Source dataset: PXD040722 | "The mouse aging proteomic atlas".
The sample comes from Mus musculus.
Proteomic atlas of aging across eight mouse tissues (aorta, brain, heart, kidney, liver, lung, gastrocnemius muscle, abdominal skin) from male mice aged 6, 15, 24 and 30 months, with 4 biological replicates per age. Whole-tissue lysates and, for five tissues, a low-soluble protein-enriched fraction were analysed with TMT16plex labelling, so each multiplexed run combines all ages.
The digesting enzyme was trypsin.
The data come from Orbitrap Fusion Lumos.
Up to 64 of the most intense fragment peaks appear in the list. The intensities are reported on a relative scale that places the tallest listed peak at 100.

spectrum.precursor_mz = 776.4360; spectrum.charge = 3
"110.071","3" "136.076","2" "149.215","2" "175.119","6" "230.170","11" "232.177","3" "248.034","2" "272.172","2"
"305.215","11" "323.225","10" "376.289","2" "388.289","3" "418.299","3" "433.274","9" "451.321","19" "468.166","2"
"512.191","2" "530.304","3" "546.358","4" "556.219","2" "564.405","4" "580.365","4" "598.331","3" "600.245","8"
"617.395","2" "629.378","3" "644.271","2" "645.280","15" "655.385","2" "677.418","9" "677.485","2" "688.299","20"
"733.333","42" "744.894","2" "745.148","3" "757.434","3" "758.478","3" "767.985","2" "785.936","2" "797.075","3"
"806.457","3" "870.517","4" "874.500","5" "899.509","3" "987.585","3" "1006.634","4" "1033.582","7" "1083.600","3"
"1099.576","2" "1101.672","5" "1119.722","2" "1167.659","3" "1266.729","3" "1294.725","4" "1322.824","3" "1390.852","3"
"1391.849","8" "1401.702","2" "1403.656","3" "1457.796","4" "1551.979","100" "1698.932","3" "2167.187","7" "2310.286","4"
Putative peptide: (tmtpro)-RGPGPGGPNTVYLQVVAAGGR
Reliability: 0.90
Mods: a TMTpro tag on the N-terminus | Theoretical neutral mass: 2326.2831 Da | Mass error: +1.3 ppm | Share of listed intensity explained: 15% | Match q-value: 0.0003 | Residues whose order the peaks leave open: R1-T10, V16-G20
Matched peaks:
175.119 → y(1) +R
530.304 → y(6)
629.378 → y(7) +V
757.434 → y(8) +Q
870.517 → y(9) +L
1033.582 → y(10) +Y
598.331 → b(10)++
1294.725 → b(11) +V
1457.796 → b(12) +Y
785.936 → b(13)++ +L
1698.932 → b(14) +Q
899.509 → b(15)++ +V
655.385 → b(4)-NH3
1266.729 → a(11)
136.076 → Imm-Y
305.215 → tag ion